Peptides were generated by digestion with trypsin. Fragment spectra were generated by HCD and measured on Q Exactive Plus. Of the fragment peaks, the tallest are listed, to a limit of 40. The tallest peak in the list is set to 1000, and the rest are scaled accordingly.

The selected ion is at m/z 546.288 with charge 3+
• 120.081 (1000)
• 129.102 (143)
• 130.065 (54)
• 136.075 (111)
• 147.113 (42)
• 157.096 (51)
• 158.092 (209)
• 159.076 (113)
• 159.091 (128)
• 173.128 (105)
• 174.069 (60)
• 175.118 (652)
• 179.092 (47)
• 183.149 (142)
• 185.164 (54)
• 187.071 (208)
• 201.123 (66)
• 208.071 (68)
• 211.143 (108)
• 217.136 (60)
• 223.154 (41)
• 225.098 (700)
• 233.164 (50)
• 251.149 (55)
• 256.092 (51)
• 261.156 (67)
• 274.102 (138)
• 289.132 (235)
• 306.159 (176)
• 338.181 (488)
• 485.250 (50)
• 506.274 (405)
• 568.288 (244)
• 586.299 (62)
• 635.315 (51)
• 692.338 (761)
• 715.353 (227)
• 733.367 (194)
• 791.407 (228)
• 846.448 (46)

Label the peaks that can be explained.
- y1, 175.118
- y2, 306.159
- y4, 506.274
- y5, 635.315
- y6, 692.338
- y7, 791.407
- b2, 225.098
- b3, 338.181
- b4, 485.250
- b5, 586.299
- b6, 733.367
- b7, 846.448
- y1-NH3, 158.092
- y2-NH3, 289.132
- b5-H2O, 568.288
- b6-H2O, 715.353
- internal-VG-CO, 129.102
- internal-VG, 157.096
- internal-GE-CO, 159.076
- internal-SL-CO, 173.128
- internal-GE, 187.071
- internal-SL, 201.123
- internal-HI-CO, 223.154
- internal-HI, 251.149
- internal-GES-H2O, 256.092
- internal-GES, 274.102
- Imm-F, 120.081

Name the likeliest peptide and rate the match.
#1 SHIFTFLVGESLMR, probability 0.99

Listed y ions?
y1, y2, y4, y5, y6 and y7.